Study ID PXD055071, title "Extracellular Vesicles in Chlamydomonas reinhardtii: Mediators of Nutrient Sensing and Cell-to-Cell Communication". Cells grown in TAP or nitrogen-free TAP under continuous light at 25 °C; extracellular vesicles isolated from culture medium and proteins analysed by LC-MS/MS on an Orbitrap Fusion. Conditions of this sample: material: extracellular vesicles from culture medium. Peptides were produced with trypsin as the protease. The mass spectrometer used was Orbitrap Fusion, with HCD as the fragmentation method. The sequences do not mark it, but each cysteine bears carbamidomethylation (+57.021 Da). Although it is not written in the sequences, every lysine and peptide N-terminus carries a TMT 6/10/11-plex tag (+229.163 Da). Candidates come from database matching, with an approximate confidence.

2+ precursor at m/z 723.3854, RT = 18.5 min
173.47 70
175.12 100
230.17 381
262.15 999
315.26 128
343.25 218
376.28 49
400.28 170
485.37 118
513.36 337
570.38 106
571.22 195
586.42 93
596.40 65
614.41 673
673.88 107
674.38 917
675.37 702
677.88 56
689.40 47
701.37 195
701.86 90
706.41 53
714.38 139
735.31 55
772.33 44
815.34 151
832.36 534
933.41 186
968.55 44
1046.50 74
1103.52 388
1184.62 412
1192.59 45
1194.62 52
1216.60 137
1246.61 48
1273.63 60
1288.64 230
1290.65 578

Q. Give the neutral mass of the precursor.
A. It is 1444.756 Da, since (m/z − 1.00728) × 2 gives that value.

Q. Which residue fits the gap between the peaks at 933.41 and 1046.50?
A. Between the peaks lies a gap of 113.09, matching leucine or isoleucine (L/I), for which the residue mass is 113.08.

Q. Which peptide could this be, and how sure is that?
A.
- LGLTPPCTDSR (confidence 0.99)

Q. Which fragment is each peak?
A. 175.12 [y1], 262.15 [y2], 735.31 [y6], 832.36 [y7], 933.41 [y8], 1046.50 [y9], 1103.52 [y10], 343.25 [b1], 400.28 [b2], 513.36 [b3], 614.41 [b4], 968.55 [b7], 1184.62 [b9], 815.34 [y7-NH3], 596.40 [b4-H2O], 315.26 [a1], 485.37 [a3], 586.42 [a4], 714.38 [precursor-H2O^2], 571.22 [internal PPCTD], 230.17 [whole tag]